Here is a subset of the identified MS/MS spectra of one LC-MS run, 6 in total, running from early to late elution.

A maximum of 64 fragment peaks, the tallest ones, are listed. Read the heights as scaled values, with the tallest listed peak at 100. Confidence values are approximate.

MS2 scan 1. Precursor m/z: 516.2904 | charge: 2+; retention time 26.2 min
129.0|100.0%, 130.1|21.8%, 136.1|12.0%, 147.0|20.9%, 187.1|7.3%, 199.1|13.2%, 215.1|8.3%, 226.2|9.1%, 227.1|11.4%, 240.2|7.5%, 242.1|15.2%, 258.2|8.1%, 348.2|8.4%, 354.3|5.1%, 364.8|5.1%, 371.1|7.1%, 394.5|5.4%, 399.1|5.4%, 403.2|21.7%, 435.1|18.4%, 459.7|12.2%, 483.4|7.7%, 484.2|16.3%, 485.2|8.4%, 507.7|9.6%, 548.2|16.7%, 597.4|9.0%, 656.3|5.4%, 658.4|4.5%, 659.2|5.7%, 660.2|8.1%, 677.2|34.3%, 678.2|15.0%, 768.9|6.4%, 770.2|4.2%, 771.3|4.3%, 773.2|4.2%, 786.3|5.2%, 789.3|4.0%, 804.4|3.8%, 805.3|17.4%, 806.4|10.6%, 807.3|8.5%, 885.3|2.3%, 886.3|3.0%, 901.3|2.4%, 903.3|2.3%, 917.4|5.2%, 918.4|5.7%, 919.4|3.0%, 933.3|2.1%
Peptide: [Acetyl]-ALKEISSNK
Match confidence: 0.99
Modified residues: acetylation on the N-terminus
Cleavages seen: 8 of 8
Neutral mass: 1030.566 Da
Stretches of unproven order: none
Fragment matches:
129.0|100.0% = y1-H2O+, 130.1|21.8% = unknown, 136.1|12.0% = unknown, 147.0|20.9% = y1+, 187.1|7.3% = unknown, 199.1|13.2% = a2+, 215.1|8.3% = unknown, 226.2|9.1% = unknown, 227.1|11.4% = b2+, 240.2|7.5% = unknown, 242.1|15.2% = unknown, 258.2|8.1% = unknown, 348.2|8.4% = y3+, 354.3|5.1% = unknown, 364.8|5.1% = unknown, 371.1|7.1% = unknown, 394.5|5.4% = unknown, 399.1|5.4% = unknown, 403.2|21.7% = y7++, 435.1|18.4% = y4+, 459.7|12.2% = y8++, 483.4|7.7% = unknown, 484.2|16.3% = b4+, 485.2|8.4% = unknown, 507.7|9.6% = unknown, 548.2|16.7% = y5+, 597.4|9.0% = b5+, 656.3|5.4% = a6+, 658.4|4.5% = unknown, 659.2|5.7% = y6-H2O+, 660.2|8.1% = y6-NH3+, 677.2|34.3% = y6+, 678.2|15.0% = y6+ iso1, 768.9|6.4% = unknown, 770.2|4.2% = unknown, 771.3|4.3% = b7+, 773.2|4.2% = unknown, 786.3|5.2% = unknown, 789.3|4.0% = unknown, 804.4|3.8% = unknown, 805.3|17.4% = y7+, 806.4|10.6% = y7+ iso1, 807.3|8.5% = unknown, 885.3|2.3% = b8+, 886.3|3.0% = unknown, 901.3|2.4% = y8-NH3+, 903.3|2.3% = unknown, 917.4|5.2% = unknown, 918.4|5.7% = y8+, 919.4|3.0% = y8+ iso1, 933.3|2.1% = unknown

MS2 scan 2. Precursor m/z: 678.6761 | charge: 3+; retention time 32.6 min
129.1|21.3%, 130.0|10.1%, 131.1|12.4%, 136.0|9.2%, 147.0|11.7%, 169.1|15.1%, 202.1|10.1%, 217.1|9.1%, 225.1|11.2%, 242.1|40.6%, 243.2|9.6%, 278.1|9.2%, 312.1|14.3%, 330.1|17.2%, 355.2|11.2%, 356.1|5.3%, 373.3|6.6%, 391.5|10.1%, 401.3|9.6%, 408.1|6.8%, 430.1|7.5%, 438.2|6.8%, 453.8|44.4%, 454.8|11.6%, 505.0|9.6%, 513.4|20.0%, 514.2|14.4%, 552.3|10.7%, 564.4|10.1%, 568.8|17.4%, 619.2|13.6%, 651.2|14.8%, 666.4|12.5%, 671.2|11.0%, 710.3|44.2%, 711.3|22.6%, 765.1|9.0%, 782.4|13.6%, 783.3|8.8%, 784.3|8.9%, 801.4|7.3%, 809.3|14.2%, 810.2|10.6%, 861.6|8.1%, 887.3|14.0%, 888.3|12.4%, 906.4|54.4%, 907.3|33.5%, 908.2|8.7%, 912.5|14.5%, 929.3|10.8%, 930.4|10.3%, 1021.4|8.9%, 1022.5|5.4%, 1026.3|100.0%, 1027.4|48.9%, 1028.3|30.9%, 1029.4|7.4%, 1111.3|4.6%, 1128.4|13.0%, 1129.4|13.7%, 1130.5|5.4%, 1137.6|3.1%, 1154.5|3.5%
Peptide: LQLKDEGQTDPVGTNYQK
Match confidence: 0.99
Modified residues: none
Cleavages seen: 11 of 17
Neutral mass: 2033.006 Da
Stretches of unproven order: L1-Q2, K4-G7, G13-T14, Y16-Q17
Fragment matches:
129.1|21.3% = y1-H2O+, 130.0|10.1% = unknown, 131.1|12.4% = unknown, 136.0|9.2% = imm(Y), 147.0|11.7% = y1+, 169.1|15.1% = unknown, 202.1|10.1% = unknown, 217.1|9.1% = unknown, 225.1|11.2% = b2-NH3+, 242.1|40.6% = b2+, 243.2|9.6% = unknown, 278.1|9.2% = unknown, 312.1|14.3% = unknown, 330.1|17.2% = unknown, 355.2|11.2% = b3+, 356.1|5.3% = unknown, 373.3|6.6% = unknown, 391.5|10.1% = unknown, 401.3|9.6% = unknown, 408.1|6.8% = unknown, 430.1|7.5% = unknown, 438.2|6.8% = y3+, 453.8|44.4% = y8++, 454.8|11.6% = unknown, 505.0|9.6% = unknown, 513.4|20.0% = unknown, 514.2|14.4% = unknown, 552.3|10.7% = y4+, 564.4|10.1% = unknown, 568.8|17.4% = unknown, 619.2|13.6% = unknown, 651.2|14.8% = unknown, 666.4|12.5% = unknown, 671.2|11.0% = unknown, 710.3|44.2% = y6+, 711.3|22.6% = y6+ iso1, 765.1|9.0% = unknown, 782.4|13.6% = unknown, 783.3|8.8% = unknown, 784.3|8.9% = b7+, 801.4|7.3% = unknown, 809.3|14.2% = y7+, 810.2|10.6% = unknown, 861.6|8.1% = unknown, 887.3|14.0% = unknown, 888.3|12.4% = unknown, 906.4|54.4% = y8+, 907.3|33.5% = y8+ iso1, 908.2|8.7% = unknown, 912.5|14.5% = b8+, 929.3|10.8% = unknown, 930.4|10.3% = unknown, 1021.4|8.9% = y9+, 1022.5|5.4% = y9+ iso1, 1026.3|100.0% = unknown, 1027.4|48.9% = unknown, 1028.3|30.9% = unknown, 1029.4|7.4% = unknown, 1111.3|4.6% = unknown, 1128.4|13.0% = b10+, 1129.4|13.7% = unknown, 1130.5|5.4% = unknown, 1137.6|3.1% = unknown, 1154.5|3.5% = unknown

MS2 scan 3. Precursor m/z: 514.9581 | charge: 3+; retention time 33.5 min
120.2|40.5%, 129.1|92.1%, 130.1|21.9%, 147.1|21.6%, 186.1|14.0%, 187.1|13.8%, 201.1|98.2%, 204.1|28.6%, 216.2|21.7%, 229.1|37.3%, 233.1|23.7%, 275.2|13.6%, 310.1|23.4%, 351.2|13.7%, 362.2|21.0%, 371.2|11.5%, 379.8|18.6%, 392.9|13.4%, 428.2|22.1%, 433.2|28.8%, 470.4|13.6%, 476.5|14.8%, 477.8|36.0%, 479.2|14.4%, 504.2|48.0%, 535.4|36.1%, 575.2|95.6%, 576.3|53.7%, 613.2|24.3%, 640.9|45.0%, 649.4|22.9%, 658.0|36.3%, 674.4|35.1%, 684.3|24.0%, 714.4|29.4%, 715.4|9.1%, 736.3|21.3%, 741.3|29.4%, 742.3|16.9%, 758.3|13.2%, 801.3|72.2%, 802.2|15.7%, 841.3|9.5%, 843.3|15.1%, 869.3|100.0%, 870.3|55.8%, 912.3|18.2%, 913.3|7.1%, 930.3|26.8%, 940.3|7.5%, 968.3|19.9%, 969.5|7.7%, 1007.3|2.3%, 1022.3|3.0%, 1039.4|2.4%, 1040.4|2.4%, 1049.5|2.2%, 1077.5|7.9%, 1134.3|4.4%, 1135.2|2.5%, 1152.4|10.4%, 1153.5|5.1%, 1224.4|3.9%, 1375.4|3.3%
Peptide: DLDRIAGQVAAASKK
Match confidence: 0.99
Modified residues: none
Cleavages seen: 12 of 14
Neutral mass: 1541.852 Da
Stretches of unproven order: D3-I5
Fragment matches:
120.2|40.5% = unknown, 129.1|92.1% = y1-H2O+, 130.1|21.9% = unknown, 147.1|21.6% = y1+, 186.1|14.0% = unknown, 187.1|13.8% = unknown, 201.1|98.2% = a2+, 204.1|28.6% = unknown, 216.2|21.7% = unknown, 229.1|37.3% = b2+, 233.1|23.7% = unknown, 275.2|13.6% = y2+, 310.1|23.4% = unknown, 351.2|13.7% = unknown, 362.2|21.0% = y3+, 371.2|11.5% = b7++, 379.8|18.6% = unknown, 392.9|13.4% = unknown, 428.2|22.1% = unknown, 433.2|28.8% = y4+, 470.4|13.6% = unknown, 476.5|14.8% = y14+++ or b9-NH3++, 477.8|36.0% = unknown, 479.2|14.4% = unknown, 504.2|48.0% = y5+, 535.4|36.1% = unknown, 575.2|95.6% = y6+, 576.3|53.7% = unknown, 613.2|24.3% = b5+, 640.9|45.0% = unknown, 649.4|22.9% = unknown, 658.0|36.3% = y13++, 674.4|35.1% = y7+, 684.3|24.0% = b6+, 714.4|29.4% = y14++, 715.4|9.1% = unknown, 736.3|21.3% = unknown, 741.3|29.4% = b7+, 742.3|16.9% = b7+ iso1, 758.3|13.2% = unknown, 801.3|72.2% = unknown, 802.2|15.7% = unknown, 841.3|9.5% = unknown, 843.3|15.1% = unknown, 869.3|100.0% = b8+, 870.3|55.8% = b8+ iso1, 912.3|18.2% = unknown, 913.3|7.1% = unknown, 930.3|26.8% = y10+, 940.3|7.5% = unknown, 968.3|19.9% = b9+, 969.5|7.7% = b9+ iso1, 1007.3|2.3% = unknown, 1022.3|3.0% = b10-NH3+, 1039.4|2.4% = b10+, 1040.4|2.4% = unknown, 1049.5|2.2% = unknown, 1077.5|7.9% = unknown, 1134.3|4.4% = unknown, 1135.2|2.5% = unknown, 1152.4|10.4% = unknown, 1153.5|5.1% = unknown, 1224.4|3.9% = unknown, 1375.4|3.3% = unknown

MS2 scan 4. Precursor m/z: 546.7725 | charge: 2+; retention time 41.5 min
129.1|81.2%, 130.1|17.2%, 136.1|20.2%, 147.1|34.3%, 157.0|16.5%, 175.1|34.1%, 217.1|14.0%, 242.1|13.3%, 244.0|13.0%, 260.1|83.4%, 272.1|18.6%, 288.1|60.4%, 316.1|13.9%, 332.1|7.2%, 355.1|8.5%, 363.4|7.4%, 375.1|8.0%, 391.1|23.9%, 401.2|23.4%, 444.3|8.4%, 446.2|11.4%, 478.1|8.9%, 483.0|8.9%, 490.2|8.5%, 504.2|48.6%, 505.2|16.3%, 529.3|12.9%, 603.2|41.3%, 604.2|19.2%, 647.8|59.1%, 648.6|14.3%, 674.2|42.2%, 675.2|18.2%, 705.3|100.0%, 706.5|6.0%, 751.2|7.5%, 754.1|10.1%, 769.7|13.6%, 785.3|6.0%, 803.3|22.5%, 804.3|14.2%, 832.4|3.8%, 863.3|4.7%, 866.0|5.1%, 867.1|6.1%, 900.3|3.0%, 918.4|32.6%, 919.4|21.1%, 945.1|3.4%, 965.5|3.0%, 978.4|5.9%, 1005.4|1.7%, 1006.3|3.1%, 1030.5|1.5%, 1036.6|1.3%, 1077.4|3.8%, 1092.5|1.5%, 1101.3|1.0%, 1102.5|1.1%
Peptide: SSDEAVILCR
Match confidence: 0.99
Modified residues: none
Cleavages seen: 8 of 9
Neutral mass: 1091.530 Da
Stretches of unproven order: L8-C9
Fragment matches:
129.1|81.2% = unknown, 130.1|17.2% = unknown, 136.1|20.2% = unknown, 147.1|34.3% = a2+, 157.0|16.5% = b2-H2O+ or y1-H2O+, 175.1|34.1% = y1+, 217.1|14.0% = unknown, 242.1|13.3% = unknown, 244.0|13.0% = unknown, 260.1|83.4% = unknown, 272.1|18.6% = b3-H2O+, 288.1|60.4% = unknown, 316.1|13.9% = unknown, 332.1|7.2% = unknown, 355.1|8.5% = unknown, 363.4|7.4% = unknown, 375.1|8.0% = unknown, 391.1|23.9% = y3+, 401.2|23.4% = unknown, 444.3|8.4% = unknown, 446.2|11.4% = unknown, 478.1|8.9% = unknown, 483.0|8.9% = unknown, 490.2|8.5% = b5+, 504.2|48.6% = y4+, 505.2|16.3% = y4+ iso1, 529.3|12.9% = unknown, 603.2|41.3% = y5+, 604.2|19.2% = y5+ iso1, 647.8|59.1% = unknown, 648.6|14.3% = unknown, 674.2|42.2% = y6+, 675.2|18.2% = y6+ iso1, 705.3|100.0% = unknown, 706.5|6.0% = unknown, 751.2|7.5% = unknown, 754.1|10.1% = unknown, 769.7|13.6% = unknown, 785.3|6.0% = y7-H2O+, 803.3|22.5% = y7+, 804.3|14.2% = y7+ iso1, 832.4|3.8% = unknown, 863.3|4.7% = unknown, 866.0|5.1% = unknown, 867.1|6.1% = unknown, 900.3|3.0% = unknown, 918.4|32.6% = y8+, 919.4|21.1% = y8+ iso1, 945.1|3.4% = unknown, 965.5|3.0% = unknown, 978.4|5.9% = unknown, 1005.4|1.7% = y9+, 1006.3|3.1% = unknown, 1030.5|1.5% = unknown, 1036.6|1.3% = unknown, 1077.4|3.8% = unknown, 1092.5|1.5% = unknown, 1101.3|1.0% = unknown, 1102.5|1.1% = unknown

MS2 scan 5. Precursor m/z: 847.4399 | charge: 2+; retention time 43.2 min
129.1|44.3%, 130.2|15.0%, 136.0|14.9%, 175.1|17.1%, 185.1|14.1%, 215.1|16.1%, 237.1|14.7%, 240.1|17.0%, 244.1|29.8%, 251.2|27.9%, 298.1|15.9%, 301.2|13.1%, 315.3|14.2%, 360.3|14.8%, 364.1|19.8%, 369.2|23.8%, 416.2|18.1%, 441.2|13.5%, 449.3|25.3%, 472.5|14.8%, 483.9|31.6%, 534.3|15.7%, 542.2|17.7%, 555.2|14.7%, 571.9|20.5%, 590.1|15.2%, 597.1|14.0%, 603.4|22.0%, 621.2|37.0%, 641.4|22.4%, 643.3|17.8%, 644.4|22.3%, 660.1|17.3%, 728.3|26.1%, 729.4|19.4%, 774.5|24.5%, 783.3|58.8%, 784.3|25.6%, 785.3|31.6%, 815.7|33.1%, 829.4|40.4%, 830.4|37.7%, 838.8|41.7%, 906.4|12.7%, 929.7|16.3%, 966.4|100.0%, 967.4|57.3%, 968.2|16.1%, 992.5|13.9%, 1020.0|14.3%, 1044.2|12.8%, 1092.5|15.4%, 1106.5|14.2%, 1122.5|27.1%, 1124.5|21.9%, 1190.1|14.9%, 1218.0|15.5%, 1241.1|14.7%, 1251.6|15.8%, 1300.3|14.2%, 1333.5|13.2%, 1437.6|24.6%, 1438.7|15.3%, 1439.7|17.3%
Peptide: KQGEEGVPDLVHVMR
Match confidence: 0.99
Modified residues: none
Cleavages seen: 7 of 14
Neutral mass: 1692.865 Da
Stretches of unproven order: G3-E4, G6-V7, P8-V11, H12-M14
Fragment matches:
129.1|44.3% = unknown, 130.2|15.0% = unknown, 136.0|14.9% = unknown, 175.1|17.1% = y1+, 185.1|14.1% = unknown, 215.1|16.1% = unknown, 237.1|14.7% = unknown, 240.1|17.0% = b2-NH3+, 244.1|29.8% = unknown, 251.2|27.9% = unknown, 298.1|15.9% = unknown, 301.2|13.1% = unknown, 315.3|14.2% = unknown, 360.3|14.8% = unknown, 364.1|19.8% = unknown, 369.2|23.8% = unknown, 416.2|18.1% = unknown, 441.2|13.5% = unknown, 449.3|25.3% = unknown, 472.5|14.8% = unknown, 483.9|31.6% = y8++, 534.3|15.7% = unknown, 542.2|17.7% = y4+, 555.2|14.7% = b5-NH3+, 571.9|20.5% = unknown, 590.1|15.2% = unknown, 597.1|14.0% = unknown, 603.4|22.0% = unknown, 621.2|37.0% = unknown, 641.4|22.4% = unknown, 643.3|17.8% = unknown, 644.4|22.3% = unknown, 660.1|17.3% = unknown, 728.3|26.1% = b7+, 729.4|19.4% = unknown, 774.5|24.5% = unknown, 783.3|58.8% = y14++, 784.3|25.6% = unknown, 785.3|31.6% = unknown, 815.7|33.1% = unknown, 829.4|40.4% = unknown, 830.4|37.7% = unknown, 838.8|41.7% = unknown, 906.4|12.7% = unknown, 929.7|16.3% = unknown, 966.4|100.0% = y8+, 967.4|57.3% = y8+ iso1, 968.2|16.1% = unknown, 992.5|13.9% = unknown, 1020.0|14.3% = unknown, 1044.2|12.8% = unknown, 1092.5|15.4% = unknown, 1106.5|14.2% = unknown, 1122.5|27.1% = y10+, 1124.5|21.9% = a11+, 1190.1|14.9% = unknown, 1218.0|15.5% = unknown, 1241.1|14.7% = unknown, 1251.6|15.8% = y11+, 1300.3|14.2% = unknown, 1333.5|13.2% = unknown, 1437.6|24.6% = y13+, 1438.7|15.3% = y13+ iso1, 1439.7|17.3% = unknown

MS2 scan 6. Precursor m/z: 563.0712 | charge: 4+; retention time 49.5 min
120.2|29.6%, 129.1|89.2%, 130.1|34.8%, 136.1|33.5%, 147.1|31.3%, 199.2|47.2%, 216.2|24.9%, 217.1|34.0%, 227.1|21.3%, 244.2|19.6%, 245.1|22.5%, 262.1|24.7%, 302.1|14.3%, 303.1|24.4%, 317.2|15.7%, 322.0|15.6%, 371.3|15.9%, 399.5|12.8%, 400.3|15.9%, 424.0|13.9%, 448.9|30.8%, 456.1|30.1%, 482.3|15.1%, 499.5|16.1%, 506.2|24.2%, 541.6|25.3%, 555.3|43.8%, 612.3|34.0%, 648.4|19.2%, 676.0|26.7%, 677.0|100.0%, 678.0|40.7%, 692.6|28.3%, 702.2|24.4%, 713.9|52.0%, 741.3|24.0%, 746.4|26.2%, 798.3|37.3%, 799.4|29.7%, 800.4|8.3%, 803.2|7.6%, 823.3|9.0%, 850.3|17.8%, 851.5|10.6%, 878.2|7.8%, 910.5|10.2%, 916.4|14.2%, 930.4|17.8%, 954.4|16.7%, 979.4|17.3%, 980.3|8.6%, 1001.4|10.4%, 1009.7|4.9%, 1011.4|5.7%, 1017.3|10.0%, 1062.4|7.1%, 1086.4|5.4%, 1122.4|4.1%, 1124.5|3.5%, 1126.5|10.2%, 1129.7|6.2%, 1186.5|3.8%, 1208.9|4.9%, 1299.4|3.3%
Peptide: REIIRLDNVWGVGGGQRPVK
Match confidence: 0.99
Modified residues: none
Cleavages seen: 9 of 19
Neutral mass: 2248.256 Da
Stretches of unproven order: R1-D7, G14-Q16, R17-V19
Fragment matches:
120.2|29.6% = unknown, 129.1|89.2% = a1+ or y1-H2O+, 130.1|34.8% = unknown, 136.1|33.5% = unknown, 147.1|31.3% = y1+, 199.2|47.2% = unknown, 216.2|24.9% = unknown, 217.1|34.0% = unknown, 227.1|21.3% = unknown, 244.2|19.6% = unknown, 245.1|22.5% = unknown, 262.1|24.7% = unknown, 302.1|14.3% = unknown, 303.1|24.4% = unknown, 317.2|15.7% = unknown, 322.0|15.6% = unknown, 371.3|15.9% = a3+ or y7++, 399.5|12.8% = unknown, 400.3|15.9% = unknown, 424.0|13.9% = unknown, 448.9|30.8% = b7++, 456.1|30.1% = unknown, 482.3|15.1% = y4-NH3+, 499.5|16.1% = y4+, 506.2|24.2% = b8++, 541.6|25.3% = unknown, 555.3|43.8% = b9++, 612.3|34.0% = unknown, 648.4|19.2% = b10++, 676.0|26.7% = unknown, 677.0|100.0% = b11++, 678.0|40.7% = unknown, 692.6|28.3% = unknown, 702.2|24.4% = unknown, 713.9|52.0% = unknown, 741.3|24.0% = y7+, 746.4|26.2% = unknown, 798.3|37.3% = y8+, 799.4|29.7% = unknown, 800.4|8.3% = unknown, 803.2|7.6% = b15-H2O++, 823.3|9.0% = unknown, 850.3|17.8% = unknown, 851.5|10.6% = unknown, 878.2|7.8% = unknown, 910.5|10.2% = unknown, 916.4|14.2% = unknown, 930.4|17.8% = unknown, 954.4|16.7% = b17++ or y10+, 979.4|17.3% = unknown, 980.3|8.6% = unknown, 1001.4|10.4% = unknown, 1009.7|4.9% = unknown, 1011.4|5.7% = unknown, 1017.3|10.0% = unknown, 1062.4|7.1% = unknown, 1086.4|5.4% = unknown, 1122.4|4.1% = unknown, 1124.5|3.5% = unknown, 1126.5|10.2% = unknown, 1129.7|6.2% = unknown, 1186.5|3.8% = unknown, 1208.9|4.9% = unknown, 1299.4|3.3% = unknown

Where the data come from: The sample comes from Xenopus laevis. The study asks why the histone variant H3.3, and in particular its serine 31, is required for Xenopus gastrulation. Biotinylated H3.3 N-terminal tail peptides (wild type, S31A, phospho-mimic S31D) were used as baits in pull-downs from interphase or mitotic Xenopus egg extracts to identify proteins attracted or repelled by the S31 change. Recorded for this sample: material: egg extract; extract: biotinylated H3.3 N-terminal tail peptide pull-down, streptavidin beads. Peptides were generated by digestion with trypsin. Recorded with HCD fragmentation (instrument: Orbitrap Fusion). Expect fragment mass errors of up to 0.5 m/z.